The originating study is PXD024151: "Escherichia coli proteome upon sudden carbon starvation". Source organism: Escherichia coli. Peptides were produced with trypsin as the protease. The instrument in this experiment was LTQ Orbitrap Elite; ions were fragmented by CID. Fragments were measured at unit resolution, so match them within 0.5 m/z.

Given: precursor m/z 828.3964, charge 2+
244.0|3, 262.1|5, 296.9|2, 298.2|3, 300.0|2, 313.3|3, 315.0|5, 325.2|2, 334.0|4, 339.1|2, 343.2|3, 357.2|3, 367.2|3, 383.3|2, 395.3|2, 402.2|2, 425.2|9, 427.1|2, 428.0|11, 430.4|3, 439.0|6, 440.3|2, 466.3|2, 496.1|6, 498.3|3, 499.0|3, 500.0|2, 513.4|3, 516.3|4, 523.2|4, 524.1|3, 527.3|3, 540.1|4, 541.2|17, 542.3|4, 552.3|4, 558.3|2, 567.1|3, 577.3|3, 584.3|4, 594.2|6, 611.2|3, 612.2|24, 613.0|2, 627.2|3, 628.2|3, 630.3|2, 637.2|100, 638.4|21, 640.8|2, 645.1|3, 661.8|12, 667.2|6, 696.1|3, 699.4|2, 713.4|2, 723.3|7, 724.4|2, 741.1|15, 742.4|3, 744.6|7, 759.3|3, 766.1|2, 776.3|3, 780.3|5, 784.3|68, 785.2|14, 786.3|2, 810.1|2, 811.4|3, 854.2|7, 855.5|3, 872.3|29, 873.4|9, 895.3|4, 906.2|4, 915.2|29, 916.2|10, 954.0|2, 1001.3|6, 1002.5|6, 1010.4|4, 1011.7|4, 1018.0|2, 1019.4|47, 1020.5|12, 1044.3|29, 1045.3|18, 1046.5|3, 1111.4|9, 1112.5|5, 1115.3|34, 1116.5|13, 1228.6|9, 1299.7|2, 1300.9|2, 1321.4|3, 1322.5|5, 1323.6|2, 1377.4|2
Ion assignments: y5 637.2; y6 784.3; b9 1019.4; y9 1115.3; b8 872.3; y7 915.2; y8 1044.3; b6 612.2; y5 M+1 638.4; y8 M+1 1045.3; b5 541.2; b7 741.1; y6 M+1 785.2; b9 M+1 1020.5; b4 428.0; y7 M+1 916.2; y10 1228.6; y3 425.2; b8 M+1 873.4; b8-H2O 854.2; b7-H2O 723.3; b9-NH3 1002.5; b9-H2O 1001.3; b6-H2O 594.2; y2 262.1; b5 M+1 542.3; y4 540.1; a6 584.3; y2-H2O 244.0; b3 357.2; b7-H2O M+1 724.4
Top hit: LDQALAEMFPDYSR, very strong
Theoretical neutral mass: 1654.7661 Da | Mass error: +7.3 ppm | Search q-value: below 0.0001 | Protein: Ribosomal large subunit pseudouridine synthase D (rluD, Q8X9F0) | Location: 20-33 | Taxon: Escherichia coli | Precursor neutral mass: 1654.778 Da | Residues the ladder does not order: L1-Q3, S13-R14